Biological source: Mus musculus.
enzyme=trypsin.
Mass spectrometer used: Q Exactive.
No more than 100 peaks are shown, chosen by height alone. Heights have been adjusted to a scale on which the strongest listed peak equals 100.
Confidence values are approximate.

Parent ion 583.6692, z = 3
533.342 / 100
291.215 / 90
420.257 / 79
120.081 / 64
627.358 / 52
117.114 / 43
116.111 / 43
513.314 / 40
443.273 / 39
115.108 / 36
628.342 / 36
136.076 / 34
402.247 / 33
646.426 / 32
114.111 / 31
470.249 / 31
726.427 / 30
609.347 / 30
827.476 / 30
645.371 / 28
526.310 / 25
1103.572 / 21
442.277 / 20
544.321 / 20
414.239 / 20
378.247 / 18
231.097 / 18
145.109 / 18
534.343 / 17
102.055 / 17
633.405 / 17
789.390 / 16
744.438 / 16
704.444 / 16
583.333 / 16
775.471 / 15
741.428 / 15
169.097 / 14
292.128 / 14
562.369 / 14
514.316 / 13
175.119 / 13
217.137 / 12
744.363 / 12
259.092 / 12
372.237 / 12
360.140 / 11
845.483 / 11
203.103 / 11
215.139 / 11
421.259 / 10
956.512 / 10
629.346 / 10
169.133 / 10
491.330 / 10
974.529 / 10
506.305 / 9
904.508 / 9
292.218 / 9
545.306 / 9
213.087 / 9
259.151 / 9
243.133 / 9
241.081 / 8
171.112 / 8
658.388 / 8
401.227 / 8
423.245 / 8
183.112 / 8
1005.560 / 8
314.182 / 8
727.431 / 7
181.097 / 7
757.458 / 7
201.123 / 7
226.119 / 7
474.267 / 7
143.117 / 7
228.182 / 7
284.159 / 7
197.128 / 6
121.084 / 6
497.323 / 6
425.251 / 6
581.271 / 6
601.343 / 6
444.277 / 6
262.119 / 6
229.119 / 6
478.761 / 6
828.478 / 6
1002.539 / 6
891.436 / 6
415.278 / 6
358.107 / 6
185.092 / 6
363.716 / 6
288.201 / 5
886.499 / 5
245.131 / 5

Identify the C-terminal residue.
Lysine, i.e. K.

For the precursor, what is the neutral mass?
1747.986 Da; that is (m/z − 1.00728) times 3.

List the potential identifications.
[iTRAQ4plex]-NLATTVTEEILEK[iTRAQ4plex]
How sure: firm, 99%

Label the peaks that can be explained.
mz,ion
102.06,immonium E
114.11,tag reporter
115.11,tag reporter
116.11,tag reporter
117.11,tag reporter
145.11,intact tag
183.11,internal TV-H2O
185.09,internal TT-H2O
201.12,internal TV
203.10,internal TT
213.09,internal TE-H2O
215.14,internal EI-CO
231.10,internal TE
241.08,internal EE-H2O
243.13,internal EI
259.09,internal EE
259.15,b1
291.22,y1
292.22,y1 M+1
360.14,internal TEE
372.24,b2
402.25,y2-H2O
415.28,a3
420.26,y2
421.26,y2 M+1
443.27,b3
444.28,b3 M+1
526.31,b4-H2O
533.34,y3
534.34,y3 M+1
544.32,b4
627.36,b5-H2O
628.34,b5-NH3
629.35,b5-NH3 M+1
645.37,b5
646.43,y4
726.43,b6-H2O
727.43,b6-H2O M+1
744.44,b6
757.46,y5-H2O
775.47,y5
827.48,b7-H2O
828.48,b7-H2O M+1
845.48,b7
886.50,y6-H2O
904.51,y6
956.51,b8-H2O
974.53,b8
1005.56,y7
1103.57,b9

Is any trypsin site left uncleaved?
None were missed.

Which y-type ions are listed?
y1, y2, y3, y4, y5, y6 and y7.